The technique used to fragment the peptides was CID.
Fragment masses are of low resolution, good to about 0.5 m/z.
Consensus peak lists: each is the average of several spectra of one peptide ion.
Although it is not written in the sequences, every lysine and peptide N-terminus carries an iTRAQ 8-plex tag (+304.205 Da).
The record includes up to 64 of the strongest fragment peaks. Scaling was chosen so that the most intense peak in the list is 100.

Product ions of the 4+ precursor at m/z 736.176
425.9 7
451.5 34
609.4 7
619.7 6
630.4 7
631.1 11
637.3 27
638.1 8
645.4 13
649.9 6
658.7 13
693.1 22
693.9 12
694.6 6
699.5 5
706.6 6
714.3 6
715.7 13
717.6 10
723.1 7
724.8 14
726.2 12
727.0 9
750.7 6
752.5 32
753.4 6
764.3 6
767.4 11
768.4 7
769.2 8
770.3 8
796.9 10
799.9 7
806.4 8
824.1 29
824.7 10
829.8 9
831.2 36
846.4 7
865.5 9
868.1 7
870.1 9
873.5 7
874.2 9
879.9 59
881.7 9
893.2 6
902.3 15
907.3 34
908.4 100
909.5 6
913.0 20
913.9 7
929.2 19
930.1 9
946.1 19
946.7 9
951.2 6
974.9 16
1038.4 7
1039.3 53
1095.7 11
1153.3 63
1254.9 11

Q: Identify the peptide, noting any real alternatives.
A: IKPLAALAM[Oxidation]IDEGELDWK
Assignment confidence: 0.99

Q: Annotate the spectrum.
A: 425.9 b2(2+); 451.5 y1; 637.3 y2; 638.1 y2 iso1; 658.7 b7(2+); 752.5 y3; 753.4 y3 iso1; 767.4 b9(2+); 824.1 b10(2+); 865.5 y4; 881.7 b11(2+); 946.1 b12(2+); 974.9 b13(2+); 1039.3 b14(2+); 1095.7 b15(2+); 1153.3 b16(2+)

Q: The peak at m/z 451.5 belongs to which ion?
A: m/z 451.5 is assigned as y1, that is, the last residue (K), charge 1+.

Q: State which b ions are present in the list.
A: b2, b7, b9, b10, b11, b12, b13, b14, b15 and b16.